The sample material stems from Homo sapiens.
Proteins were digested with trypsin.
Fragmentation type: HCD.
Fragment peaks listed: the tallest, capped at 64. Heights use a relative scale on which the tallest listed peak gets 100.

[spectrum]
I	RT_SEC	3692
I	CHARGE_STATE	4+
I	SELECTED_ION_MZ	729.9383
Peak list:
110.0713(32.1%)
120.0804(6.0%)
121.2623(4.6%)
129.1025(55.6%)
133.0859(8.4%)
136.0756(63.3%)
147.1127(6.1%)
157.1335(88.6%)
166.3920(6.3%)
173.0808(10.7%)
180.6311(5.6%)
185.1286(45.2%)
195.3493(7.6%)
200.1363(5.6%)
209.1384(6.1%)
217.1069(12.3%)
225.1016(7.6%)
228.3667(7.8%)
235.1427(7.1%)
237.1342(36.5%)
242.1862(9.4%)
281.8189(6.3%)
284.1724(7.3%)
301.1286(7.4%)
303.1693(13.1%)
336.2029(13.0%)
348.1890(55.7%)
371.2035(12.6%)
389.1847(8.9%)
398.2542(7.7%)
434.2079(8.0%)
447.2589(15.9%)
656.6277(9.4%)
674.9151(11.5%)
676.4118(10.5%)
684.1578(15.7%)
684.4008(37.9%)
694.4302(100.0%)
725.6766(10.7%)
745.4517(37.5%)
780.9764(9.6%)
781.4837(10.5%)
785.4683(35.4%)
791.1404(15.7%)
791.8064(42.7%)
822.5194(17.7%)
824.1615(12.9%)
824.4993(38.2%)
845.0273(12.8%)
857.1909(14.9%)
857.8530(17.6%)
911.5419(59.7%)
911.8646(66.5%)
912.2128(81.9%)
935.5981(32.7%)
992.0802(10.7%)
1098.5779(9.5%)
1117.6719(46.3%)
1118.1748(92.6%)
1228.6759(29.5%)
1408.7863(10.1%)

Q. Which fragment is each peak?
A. 147.1127 (y1+ +K), 284.1724 (y2+ +H), 371.2035 (y3+ +S), 694.4302 (y6+ +PLI), 822.5194 (y7+ +K), 935.5981 (y8+ +L), 674.9151 (y11++ +WNI), 780.9764 (y13++ +VL), 845.0273 (y14++ +K), 1117.6719 (y19++), 745.4517 (y19+++), 791.1404 (y20+++ +H), 824.1615 (y21+++ +V), 857.1909 (y22+++ +V), 911.5419 (y23+++ +Y), 185.1286 (b2+ +AL), 348.1890 (b3+ +Y), 447.2589 (b4+ +V), 1228.6759 (b11+), 129.1025 (y1-H2O+), 676.4118 (y6-H2O+), 157.1335 (a2+), 725.6766 (parent-NH3++++), 209.1384 (VH-CO internal), 237.1342 (VH internal), 242.1862 (IK internal), 301.1286 (WN internal), 336.2029 (VVH internal), 110.0713 (imm. H), 120.0804 (imm. F), 136.0756 (imm. Y), 781.4837 (y13++ iso1), 1118.1748 (y19++ iso1)

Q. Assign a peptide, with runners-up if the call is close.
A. ALYVVHPTSFIKVLWNILKPLISHK, probability 0.99